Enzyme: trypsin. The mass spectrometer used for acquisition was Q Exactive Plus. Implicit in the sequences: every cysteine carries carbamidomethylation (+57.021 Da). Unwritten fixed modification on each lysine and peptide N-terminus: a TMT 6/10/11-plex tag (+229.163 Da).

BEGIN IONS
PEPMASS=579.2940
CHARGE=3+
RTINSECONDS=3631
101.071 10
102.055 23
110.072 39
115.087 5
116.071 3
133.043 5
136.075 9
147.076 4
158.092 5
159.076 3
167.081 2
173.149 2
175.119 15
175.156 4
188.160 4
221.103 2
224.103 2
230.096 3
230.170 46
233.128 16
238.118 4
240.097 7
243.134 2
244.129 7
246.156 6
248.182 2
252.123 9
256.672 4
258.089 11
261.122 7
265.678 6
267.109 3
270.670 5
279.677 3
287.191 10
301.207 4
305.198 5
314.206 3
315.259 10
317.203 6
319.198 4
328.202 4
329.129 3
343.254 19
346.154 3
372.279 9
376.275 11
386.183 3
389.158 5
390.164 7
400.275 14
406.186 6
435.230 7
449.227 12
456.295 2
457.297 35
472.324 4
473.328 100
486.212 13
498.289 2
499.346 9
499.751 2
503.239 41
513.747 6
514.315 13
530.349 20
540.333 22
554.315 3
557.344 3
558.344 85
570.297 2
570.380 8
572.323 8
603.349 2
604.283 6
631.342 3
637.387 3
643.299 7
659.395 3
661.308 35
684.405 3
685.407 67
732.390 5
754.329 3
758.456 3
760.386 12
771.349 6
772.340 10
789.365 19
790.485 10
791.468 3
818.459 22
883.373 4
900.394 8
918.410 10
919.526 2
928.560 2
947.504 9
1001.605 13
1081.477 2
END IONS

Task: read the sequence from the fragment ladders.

The precursor at m/z 579.2940 with charge 3+ has a neutral mass of 1734.860 Da.

Series: y; read from: C-terminus; start: water plus a proton (19.018):
y1 175.119: +156.101 = R
y2 246.156: +71.037 = A
y3 406.186: +160.030 = C(+57.02)
y4 503.239: +97.053 = P
y5 604.283: +101.044 = T
y6 661.308: +57.025 = G
y7 789.365: +128.057 = Q
y8 918.410: +129.045 = E
y9 1081.477: +163.067 = Y
What is left from the last y ion to MH+: 654.39 = residues not identified by this step

The b series is read from the N-terminus and starts from a proton (1.007):
b1 343.254: +342.247 = L/I with the terminal +229.16
b2 457.297: +114.043 = N
b3 558.344: +101.047 = T
b5 818.459: +260.115 = a gap consistent with L/I + M(+15.99), or P + Y
b6 947.504: +129.045 = E

From b 558.344, y 1081.477 and the neutral mass: 97.05 = P

The matching peptide is INTPYEQGTPCAR; 1734.856 Da is its calculated mass. The masses do not tell L from I, so that choice is not read from the ladders.

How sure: 99%
Assigned peaks: 175.119 -> y1 | 246.156 -> y2 | 406.186 -> y3 | 503.239 -> y4 | 252.123 -> y4++ | 604.283 -> y5 | 661.308 -> y6 | 789.365 -> y7 | 918.410 -> y8 | 1081.477 -> y9 | 343.254 -> b1 | 457.297 -> b2 | 558.344 -> b3 | 818.459 -> b5 | 947.504 -> b6 | 158.092 -> y1-NH3 | 389.158 -> y3-NH3 | 486.212 -> y4-NH3 | 643.299 -> y6-H2O | 771.349 -> y7-H2O | 772.340 -> y7-NH3 | 386.183 -> y7-H2O++ | 900.394 -> y8-H2O | 540.333 -> b3-H2O | 637.387 -> b4-H2O | 315.259 -> a1 | 530.349 -> a3 | 159.076 -> int(GT) | 230.096 -> int(PC-CO) | 233.128 -> int(PY-CO) | 258.089 -> int(PC) | 261.122 -> int(PY) | 329.129 -> int(PCA) | 390.164 -> int(PYE) | 101.071 -> immonium Q | 102.055 -> immonium E | 133.043 -> immonium C(cam) | 136.075 -> immonium Y | 230.170 -> intact tag